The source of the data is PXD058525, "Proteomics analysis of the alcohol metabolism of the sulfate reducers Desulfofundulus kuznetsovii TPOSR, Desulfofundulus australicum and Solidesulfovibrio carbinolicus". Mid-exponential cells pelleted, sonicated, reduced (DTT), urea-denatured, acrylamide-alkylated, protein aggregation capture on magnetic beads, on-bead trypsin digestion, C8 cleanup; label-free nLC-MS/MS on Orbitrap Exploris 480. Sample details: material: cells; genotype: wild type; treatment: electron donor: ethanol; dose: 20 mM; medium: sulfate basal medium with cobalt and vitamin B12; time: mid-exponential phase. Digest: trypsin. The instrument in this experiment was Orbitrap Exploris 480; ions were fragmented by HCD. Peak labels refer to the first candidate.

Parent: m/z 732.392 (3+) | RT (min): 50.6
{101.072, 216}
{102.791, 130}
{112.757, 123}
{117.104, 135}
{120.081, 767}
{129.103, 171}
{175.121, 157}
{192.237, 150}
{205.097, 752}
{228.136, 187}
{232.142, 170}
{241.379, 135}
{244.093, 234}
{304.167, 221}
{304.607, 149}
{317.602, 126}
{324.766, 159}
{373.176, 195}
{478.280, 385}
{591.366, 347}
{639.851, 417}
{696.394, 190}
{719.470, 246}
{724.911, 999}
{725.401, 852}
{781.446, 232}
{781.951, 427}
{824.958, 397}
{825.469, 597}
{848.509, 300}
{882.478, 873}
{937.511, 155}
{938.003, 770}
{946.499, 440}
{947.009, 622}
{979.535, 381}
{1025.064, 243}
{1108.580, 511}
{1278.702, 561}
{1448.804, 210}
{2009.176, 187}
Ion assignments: imm. Q at 101.072, imm. F at 120.081, y_1 at 175.121, b_2 at 205.097, internal-VQ at 228.136, y_2 at 232.142, internal-QD at 244.093, b_3 at 304.167, internal-DSLG at 373.176, y_4 at 478.280, y_5 at 591.366, y_11^2+ at 639.851, y_12^2+ at 696.394, y_6 at 719.470, y_13^2+ at 724.911, y_14^2+ at 781.446, y_14^2+ isotope at 781.951, y_15^2+ at 824.958, y_7 at 848.509, y_16^2+ at 882.478, y_17-H2O^2+ at 937.511, y_17-NH3^2+ at 938.003, y_17^2+ at 946.499, y_17^2+ isotope at 947.009, y_8 at 979.535, y_9 at 1108.580, y_11 at 1278.702, y_13 at 1448.804
Hits:
#1 FGVQDSLGLGLEMEKLFVGR, 0.99
Formula: C99H159N25O29S
Calculated monoisotopic mass: 2194.1456 Da
Bonds covered: 16 of 19
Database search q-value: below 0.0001
Protein: Sulfite reductase, assimilatory-type (C3Y92_10065, A0A4V0YQU8)
Observed mass: 2194.154 Da